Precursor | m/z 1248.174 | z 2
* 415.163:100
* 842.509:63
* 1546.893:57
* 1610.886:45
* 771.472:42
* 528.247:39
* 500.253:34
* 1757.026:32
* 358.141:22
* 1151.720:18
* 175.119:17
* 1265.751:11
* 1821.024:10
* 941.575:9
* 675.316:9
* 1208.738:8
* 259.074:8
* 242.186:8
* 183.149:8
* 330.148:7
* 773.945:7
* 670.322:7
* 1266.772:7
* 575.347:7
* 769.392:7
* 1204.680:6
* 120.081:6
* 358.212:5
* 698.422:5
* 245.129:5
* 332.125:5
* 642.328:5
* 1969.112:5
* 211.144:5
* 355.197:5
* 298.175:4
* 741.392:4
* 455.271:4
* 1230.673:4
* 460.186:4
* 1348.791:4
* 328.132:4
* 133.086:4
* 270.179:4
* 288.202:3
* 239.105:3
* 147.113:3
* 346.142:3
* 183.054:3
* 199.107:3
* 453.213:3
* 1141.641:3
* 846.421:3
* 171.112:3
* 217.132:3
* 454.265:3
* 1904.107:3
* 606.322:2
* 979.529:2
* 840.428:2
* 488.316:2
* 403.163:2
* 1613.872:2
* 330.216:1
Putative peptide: [Gln->pyro-Glu]-QM[Oxidation]VGIFPLPTM[Oxidation]GGPLVAPVSSLLR
Certainty: 99%
Mods: cyclisation to pyroglutamate on the N-terminus, oxidation on M2 and oxidation on M11
Molecular formula: C114H187N27O31S2
Precursor neutral mass: 2494.333 Da
Stretches of unproven order: Q1-M2, P7-L8, P9-M11, P14-L15, P18-V19, S21-L22
Peak labels: 120.08 = immonium F, 171.11 = int(GI), 175.12 = y1, 183.15 = int(PL-CO), 199.11 = int(PT), 211.14 = int(PL), 217.13 = int(FP-CO), 245.13 = int(FP), 259.07 = b2, 270.18 = int(VGI), 288.20 = y2, 328.13 = int(PTM[Oxidation]-H2O), 330.15 = a3, 346.14 = int(PTM[Oxidation]), 355.20 = int(APVS), 358.14 = b3, 358.21 = int(IFP), 403.16 = int(PTM[Oxidation]G), 415.16 = b4, 460.19 = int(PTM[Oxidation]GG), 488.32 = y4, 500.25 = a5, 528.25 = b5, 575.35 = y5, 675.32 = b6, 771.47 = y7, 842.51 = y8, 941.58 = y9, 1151.72 = y11, 1208.74 = y12, 1265.75 = y13, 1348.79 = y14-CH4SO, 1546.89 = y16-CH4SO, 1610.89 = y16, 1757.03 = y18-CH4SO, 1821.02 = y18

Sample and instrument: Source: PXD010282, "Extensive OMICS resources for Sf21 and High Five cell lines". Organisms in this study: Spodoptera frugiperda and Trichoplusia ni. The sample: strain: Sf21; material: cells; extract: tryptic peptides, high pH reversed-phase prefractionated; method: MaxQuant Andromeda peak list, HCD FTMS. Protease for the digest: trypsin. Note that fragments of known charge are reported as if singly charged.